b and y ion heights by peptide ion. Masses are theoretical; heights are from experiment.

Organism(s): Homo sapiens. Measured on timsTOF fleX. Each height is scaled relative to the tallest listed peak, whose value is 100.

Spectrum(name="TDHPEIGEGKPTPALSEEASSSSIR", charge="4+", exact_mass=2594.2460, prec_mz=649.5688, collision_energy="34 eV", mz=[680.331, 879.384, 880.429, 936.406, 944.950, 965.453, 980.468, 1052.485, 1064.501, 1247.606], intensity=[70, 29, 59, 16, 51, 55, 67, 70, 100, 62], ann=["b13++", "b8", "b17++", "b9", "b18++", "y9", "b19++", "y10", "b10", "y24++"])

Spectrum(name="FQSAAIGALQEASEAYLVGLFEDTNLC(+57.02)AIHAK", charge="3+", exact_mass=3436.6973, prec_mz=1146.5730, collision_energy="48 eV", mz=[636.306, 746.383, 794.893, 859.467, 900.969, 926.488, 982.501, 987.526, 1018.020, 1027.535, 1082.541, 1116.568, 1126.057, 1142.562, 1161.575, 1187.605, 1226.097, 1271.605, 1290.126, 1410.697], intensity=[48, 68, 76, 12, 82, 33, 63, 44, 73, 75, 45, 55, 70, 85, 19, 55, 100, 39, 46, 75], ann=["y11++", "b8", "y14++", "b9", "y16++", "y8", "y17++", "b10", "y18++", "y9", "y19++", "b11", "y20++", "y10", "y21++", "b12", "y22++", "y11", "y23++", "y26++"])

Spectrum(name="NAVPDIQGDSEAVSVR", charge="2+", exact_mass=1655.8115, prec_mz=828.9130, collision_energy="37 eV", mz=[747.400, 795.400, 910.427, 919.448, 1047.506], intensity=[49, 53, 93, 100, 81], ann=["y7", "b8", "b9", "y9", "y10"])